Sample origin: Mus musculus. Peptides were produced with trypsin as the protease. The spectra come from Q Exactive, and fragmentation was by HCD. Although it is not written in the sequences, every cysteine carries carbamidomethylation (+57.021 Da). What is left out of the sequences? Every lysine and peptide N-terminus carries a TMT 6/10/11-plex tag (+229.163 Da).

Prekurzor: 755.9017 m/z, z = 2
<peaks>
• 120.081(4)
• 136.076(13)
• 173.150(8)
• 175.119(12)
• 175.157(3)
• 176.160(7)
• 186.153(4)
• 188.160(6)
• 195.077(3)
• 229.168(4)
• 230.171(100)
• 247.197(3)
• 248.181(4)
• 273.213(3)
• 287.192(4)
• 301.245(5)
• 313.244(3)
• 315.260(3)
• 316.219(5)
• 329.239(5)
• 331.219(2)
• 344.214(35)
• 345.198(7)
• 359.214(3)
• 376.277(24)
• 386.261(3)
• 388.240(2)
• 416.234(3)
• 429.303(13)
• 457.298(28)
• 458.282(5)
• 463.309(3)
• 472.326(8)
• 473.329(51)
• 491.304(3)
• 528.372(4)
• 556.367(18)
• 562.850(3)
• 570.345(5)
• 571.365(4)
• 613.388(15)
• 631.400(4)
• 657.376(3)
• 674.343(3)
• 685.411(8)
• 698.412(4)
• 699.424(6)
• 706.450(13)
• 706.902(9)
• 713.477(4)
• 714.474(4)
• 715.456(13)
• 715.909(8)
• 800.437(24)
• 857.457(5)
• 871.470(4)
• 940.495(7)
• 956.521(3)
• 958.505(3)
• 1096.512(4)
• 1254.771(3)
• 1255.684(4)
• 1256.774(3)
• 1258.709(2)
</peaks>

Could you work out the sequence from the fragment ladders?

The precursor sits at m/z 755.9017 with charge 2+, so the neutral mass is 1509.789 Da.

b series, N-terminal residue first, counted from a proton (1.007):
b1 344.214: +343.207 = N with the terminal +229.16
b2 457.298: +113.084 = L/I
b3 556.367: +99.069 = V
b4 685.411: +129.044 = E
b5 800.437: +115.026 = D
b6 871.470: +71.033 = A
Last b -> MH+ - H2O (whole peptide): 621.32 = an open gap

What the steps support is NLVEDA<gap 621.32>; they leave the rest open. L = Leu or Ile.

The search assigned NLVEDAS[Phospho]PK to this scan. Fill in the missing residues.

The gap of 621.32 is S[Phospho]PK[TMT6plex], calculated 621.309.
Calculated mass 1509.785 Da; observed 1509.789 Da.

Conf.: 99%
Fragment matches:
| m/z | ion |
|---|---|
| 376.277 | y1 |
| 473.329 | y2 |
| 344.214 | b1 |
| 457.298 | b2 |
| 556.367 | b3 |
| 685.411 | b4 |
| 800.437 | b5 |
| 871.470 | b6 |
| 613.388 | y4-98 |
| 857.457 | y6-98 |
| 956.521 | y7-98 |
| 940.495 | b7-98 |
| 316.219 | a1 |
| 429.303 | a2 |
| 528.372 | a3 |
| 230.171 | cleaved tag |